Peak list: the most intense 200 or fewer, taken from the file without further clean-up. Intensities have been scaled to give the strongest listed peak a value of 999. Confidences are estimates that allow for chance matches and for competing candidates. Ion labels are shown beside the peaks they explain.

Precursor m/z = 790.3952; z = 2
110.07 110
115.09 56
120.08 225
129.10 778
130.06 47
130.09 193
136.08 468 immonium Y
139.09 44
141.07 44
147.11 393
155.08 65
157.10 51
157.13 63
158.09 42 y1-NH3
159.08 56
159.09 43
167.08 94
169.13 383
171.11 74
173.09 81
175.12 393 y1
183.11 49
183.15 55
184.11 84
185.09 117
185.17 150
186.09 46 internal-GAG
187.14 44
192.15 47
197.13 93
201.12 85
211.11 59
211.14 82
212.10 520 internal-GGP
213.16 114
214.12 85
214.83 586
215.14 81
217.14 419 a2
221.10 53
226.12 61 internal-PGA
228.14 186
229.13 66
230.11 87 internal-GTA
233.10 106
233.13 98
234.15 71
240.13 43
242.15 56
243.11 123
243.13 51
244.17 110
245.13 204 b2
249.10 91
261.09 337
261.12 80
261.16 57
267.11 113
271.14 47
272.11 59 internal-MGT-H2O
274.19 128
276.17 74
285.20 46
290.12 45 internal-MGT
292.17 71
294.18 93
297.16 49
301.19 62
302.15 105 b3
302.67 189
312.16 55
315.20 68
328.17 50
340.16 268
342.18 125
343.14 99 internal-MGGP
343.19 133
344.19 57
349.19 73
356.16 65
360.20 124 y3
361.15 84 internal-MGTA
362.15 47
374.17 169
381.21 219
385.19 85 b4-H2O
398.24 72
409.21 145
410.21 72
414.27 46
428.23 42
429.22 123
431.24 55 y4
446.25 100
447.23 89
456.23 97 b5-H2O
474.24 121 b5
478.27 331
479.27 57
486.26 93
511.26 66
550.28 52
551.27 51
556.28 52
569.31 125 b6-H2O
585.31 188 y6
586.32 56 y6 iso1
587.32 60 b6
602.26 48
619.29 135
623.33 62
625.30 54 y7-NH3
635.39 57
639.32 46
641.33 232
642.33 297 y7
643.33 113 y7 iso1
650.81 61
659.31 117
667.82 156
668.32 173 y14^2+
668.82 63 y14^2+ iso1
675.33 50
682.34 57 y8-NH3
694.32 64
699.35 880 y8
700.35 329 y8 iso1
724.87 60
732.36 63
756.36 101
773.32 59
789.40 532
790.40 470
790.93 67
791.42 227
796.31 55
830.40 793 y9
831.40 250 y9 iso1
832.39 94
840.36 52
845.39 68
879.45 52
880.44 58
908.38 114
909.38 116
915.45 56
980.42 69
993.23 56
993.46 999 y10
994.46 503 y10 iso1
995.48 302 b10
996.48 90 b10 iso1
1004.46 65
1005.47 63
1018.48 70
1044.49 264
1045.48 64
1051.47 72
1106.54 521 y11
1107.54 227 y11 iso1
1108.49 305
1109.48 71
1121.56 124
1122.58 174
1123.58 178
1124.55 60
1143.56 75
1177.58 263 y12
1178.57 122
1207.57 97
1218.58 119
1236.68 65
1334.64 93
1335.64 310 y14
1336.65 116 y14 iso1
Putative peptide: LMGTALYMGGPGAGQR (near certain, 99%)
Modified residues: none; Molecular formula: C67H110N20O20S2; Calculated monoisotopic mass: 1578.7647 Da; Error: +7.1 ppm; Source protein: 6-phosphogluconate dehydrogenase NADP-binding domain-containing protein (LOC100824695, A0A0Q3IVI8); Position in protein: 198-213; Measured neutral mass: 1578.776 Da

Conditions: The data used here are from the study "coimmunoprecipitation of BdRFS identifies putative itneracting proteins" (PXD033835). Species of origin: Brachypodium distachyon. The sample: material: leaf; health: healthy; extract: co-immunoprecipitation eluate, in-gel trypsin digest. The peptides come from proteins digested with trypsin. Fragment spectra were generated by HCD and measured on Q Exactive HF.